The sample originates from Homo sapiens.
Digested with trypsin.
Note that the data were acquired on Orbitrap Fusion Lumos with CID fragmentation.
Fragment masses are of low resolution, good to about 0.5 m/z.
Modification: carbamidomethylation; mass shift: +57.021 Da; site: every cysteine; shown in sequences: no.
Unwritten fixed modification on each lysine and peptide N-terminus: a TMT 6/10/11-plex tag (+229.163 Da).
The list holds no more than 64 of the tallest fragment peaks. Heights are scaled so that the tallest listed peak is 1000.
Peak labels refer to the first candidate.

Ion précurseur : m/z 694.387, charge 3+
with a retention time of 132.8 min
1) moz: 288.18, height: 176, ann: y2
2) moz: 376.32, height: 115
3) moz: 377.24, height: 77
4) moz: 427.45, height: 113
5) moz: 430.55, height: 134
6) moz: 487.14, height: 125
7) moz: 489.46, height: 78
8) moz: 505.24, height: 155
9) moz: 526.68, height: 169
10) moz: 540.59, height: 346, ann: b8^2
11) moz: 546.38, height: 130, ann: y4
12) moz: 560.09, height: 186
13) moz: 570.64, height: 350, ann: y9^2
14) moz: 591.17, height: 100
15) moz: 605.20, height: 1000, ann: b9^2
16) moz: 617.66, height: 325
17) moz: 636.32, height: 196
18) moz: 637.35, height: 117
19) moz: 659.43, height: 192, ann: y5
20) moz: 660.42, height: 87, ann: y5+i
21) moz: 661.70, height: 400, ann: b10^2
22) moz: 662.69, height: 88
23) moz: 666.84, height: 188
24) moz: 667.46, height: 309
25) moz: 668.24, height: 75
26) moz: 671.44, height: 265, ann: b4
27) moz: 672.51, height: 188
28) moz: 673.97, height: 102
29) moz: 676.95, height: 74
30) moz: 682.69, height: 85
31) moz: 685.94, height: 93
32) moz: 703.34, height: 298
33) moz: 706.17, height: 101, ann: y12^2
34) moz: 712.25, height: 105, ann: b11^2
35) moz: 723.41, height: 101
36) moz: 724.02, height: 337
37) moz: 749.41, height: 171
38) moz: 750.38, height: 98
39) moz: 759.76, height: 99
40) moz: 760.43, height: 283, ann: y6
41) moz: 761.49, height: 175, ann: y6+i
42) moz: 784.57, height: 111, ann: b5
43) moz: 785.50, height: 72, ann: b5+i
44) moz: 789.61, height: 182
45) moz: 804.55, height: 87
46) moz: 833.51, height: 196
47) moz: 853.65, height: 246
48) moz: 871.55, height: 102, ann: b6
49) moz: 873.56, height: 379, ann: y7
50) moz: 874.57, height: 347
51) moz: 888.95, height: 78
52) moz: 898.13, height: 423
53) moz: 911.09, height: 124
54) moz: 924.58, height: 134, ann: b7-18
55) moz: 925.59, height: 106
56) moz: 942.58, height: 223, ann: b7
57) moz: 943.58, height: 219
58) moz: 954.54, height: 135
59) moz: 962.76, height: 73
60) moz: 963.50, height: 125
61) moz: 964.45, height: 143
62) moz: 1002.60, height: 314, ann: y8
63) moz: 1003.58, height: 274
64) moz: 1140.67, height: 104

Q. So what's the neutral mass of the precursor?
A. (m/z − 1.00728) × 3 = 2080.139 Da.

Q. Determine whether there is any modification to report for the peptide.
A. No modification to report.

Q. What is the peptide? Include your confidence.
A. IQAEISAHELTLEELR [very strong]

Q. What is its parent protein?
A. Utrophin (UTRN, P46939), residues 1380 to 1395.

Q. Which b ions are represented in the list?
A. b4, b5, b6, b7, b8, b9, b10 and b11.

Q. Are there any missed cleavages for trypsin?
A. Missed sites: 0.